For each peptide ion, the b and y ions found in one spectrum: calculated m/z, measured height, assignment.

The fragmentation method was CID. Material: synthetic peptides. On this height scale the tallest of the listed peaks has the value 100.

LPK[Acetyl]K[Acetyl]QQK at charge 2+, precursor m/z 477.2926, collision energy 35
(211.1441,1) <b2>
(275.1714,1) <y2>
(372.2242,7) <y5^2>
(381.2496,5) <b3>
(403.2299,2) <y3>
(404.2398,1) <b6^2>
(420.7505,100) <y6^2>
(551.3552,3) <b4>
(573.3355,8) <y4>
(679.4138,4) <b5>
(743.4410,10) <y5>
(807.4723,5) <b6>
(840.4938,3) <y6>

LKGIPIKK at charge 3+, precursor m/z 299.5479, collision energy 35
(147.1128,9) <y1>
(242.1863,17) <b2>
(243.1759,100) <y4^2>
(255.1759,13) <b5^2>
(275.2078,16) <y2>
(328.2287,66) <y6^2>
(375.7654,1) <b7^2>
(388.2918,16) <y3>
(392.2762,70) <y7^2>
(412.2918,14) <b4>
(485.3446,66) <y4>
(509.3446,6) <b5>

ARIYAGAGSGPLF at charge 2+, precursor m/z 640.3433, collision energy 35
(228.1455,2) <b2>
(279.1703,1) <y2>
(341.2296,3) <b3>
(376.2231,17) <y3>
(424.2247,2) <b9^2>
(433.2445,16) <y4>
(452.7354,2) <b10^2>
(501.2618,22) <b11^2>
(504.2929,23) <b4>
(520.2766,8) <y5>
(557.8038,100) <b12^2>
(575.3300,28) <b5>
(577.2980,33) <y6>
(604.8248,2) <y12^2>
(632.3515,7) <b6>
(648.3351,2) <y7>
(703.3886,49) <b7>
(705.3566,18) <y8>
(760.4100,14) <b8>
(776.3937,17) <y9>
(847.4421,28) <b9>
(904.4636,36) <b10>
(939.4570,5) <y10>
(1001.5163,2) <b11>
(1052.5411,5) <y11>
(1114.6003,10) <b12>

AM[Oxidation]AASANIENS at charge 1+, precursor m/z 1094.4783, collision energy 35
(349.1354,2) <y3>
(448.1860,5) <b5>
(519.2231,7) <b6>
(576.2624,10) <y5>
(633.2661,13) <b7>
(647.2995,12) <y6>
(734.3315,23) <y7>
(746.3502,92) <b8>
(805.3687,24) <y8>
(875.3928,70) <b9>
(876.4058,24) <y9>
(989.4357,100) <b10>
(1023.4412,2) <y10>

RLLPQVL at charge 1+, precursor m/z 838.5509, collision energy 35
(270.1924,8) <b2>
(359.2289,1) <y3>
(383.2765,38) <b3>
(456.2816,63) <y4>
(480.3293,7) <b4>
(569.3657,15) <y5>
(608.3879,57) <b5>
(682.4498,5) <y6>
(707.4563,100) <b6>

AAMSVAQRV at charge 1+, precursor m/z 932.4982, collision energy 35
(274.1874,2) <y2>
(361.1540,3) <b4>
(402.2459,5) <y3>
(460.2224,6) <b5>
(473.2831,7) <y4>
(531.2595,8) <b6>
(572.3515,11) <y5>
(659.3835,15) <y6>
(790.4240,7) <y7>
(815.4193,100) <b8>
(861.4611,2) <y8>

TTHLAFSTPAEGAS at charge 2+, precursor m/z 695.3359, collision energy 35
(234.1084,1) <y3>
(340.1616,1) <b3>
(363.1510,6) <y4>
(430.2191,2) <b8^2>
(434.1881,4) <y5>
(453.2456,6) <b4>
(514.2640,2) <b10^2>
(524.2827,16) <b5>
(531.2409,77) <y6>
(578.7853,11) <b11^2>
(594.2882,2) <y12^2>
(607.2960,25) <b12^2>
(632.2886,19) <y7>
(642.8146,100) <b13^2>
(671.3511,40) <b6>
(719.3206,16) <y8>
(758.3832,18) <b7>
(859.4308,57) <b8>
(866.3890,12) <y9>
(937.4261,4) <y10>
(956.4836,1) <b9>
(1027.5208,22) <b10>
(1050.5103,2) <y11>
(1156.5634,26) <b11>
(1187.5691,1) <y12>
(1213.5848,6) <b12>